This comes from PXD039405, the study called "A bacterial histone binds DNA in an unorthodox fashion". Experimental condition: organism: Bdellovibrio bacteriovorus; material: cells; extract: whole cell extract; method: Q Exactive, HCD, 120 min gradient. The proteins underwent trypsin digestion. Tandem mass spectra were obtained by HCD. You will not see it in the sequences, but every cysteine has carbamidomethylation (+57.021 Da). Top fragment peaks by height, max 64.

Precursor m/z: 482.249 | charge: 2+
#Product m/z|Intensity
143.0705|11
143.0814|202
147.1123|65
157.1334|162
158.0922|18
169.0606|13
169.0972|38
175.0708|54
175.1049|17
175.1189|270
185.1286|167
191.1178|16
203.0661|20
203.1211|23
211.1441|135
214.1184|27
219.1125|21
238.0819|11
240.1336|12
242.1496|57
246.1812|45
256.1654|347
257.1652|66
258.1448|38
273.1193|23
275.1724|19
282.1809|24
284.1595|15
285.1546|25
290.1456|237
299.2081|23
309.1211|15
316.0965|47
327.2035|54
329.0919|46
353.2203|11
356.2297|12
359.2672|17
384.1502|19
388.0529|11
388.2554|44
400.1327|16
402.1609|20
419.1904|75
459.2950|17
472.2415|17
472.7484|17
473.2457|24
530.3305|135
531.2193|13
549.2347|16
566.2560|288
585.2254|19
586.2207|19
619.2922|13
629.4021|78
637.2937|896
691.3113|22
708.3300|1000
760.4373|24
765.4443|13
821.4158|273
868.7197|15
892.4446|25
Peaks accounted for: y1 +R = 175.12; y2 +D = 290.15; y3 +E = 419.19; y4 +F = 566.26; y5 +A = 637.29; y6 +A = 708.33; y7 +L = 821.42; y8 +A = 892.44; b2 +AA = 143.08; b3 +L = 256.17; b4 +A = 327.20; y1-NH3 = 158.09; y2-NH3 = 273.12; y3-NH3 = 402.16; y4-NH3 = 549.23; a4 = 299.21; precursor-H2O 2+ = 473.25; int. AL-CO = 157.13; int. AL = 185.13; int. AF-CO = 191.12; int. AF = 219.11
What it could be:
1. AALAAFEDR (prob. 99%)
Formula: C42H66N12O14 | Explained intensity: 75% | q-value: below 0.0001 | Observed mass: 962.483 Da | Residues whose order the peaks leave open: none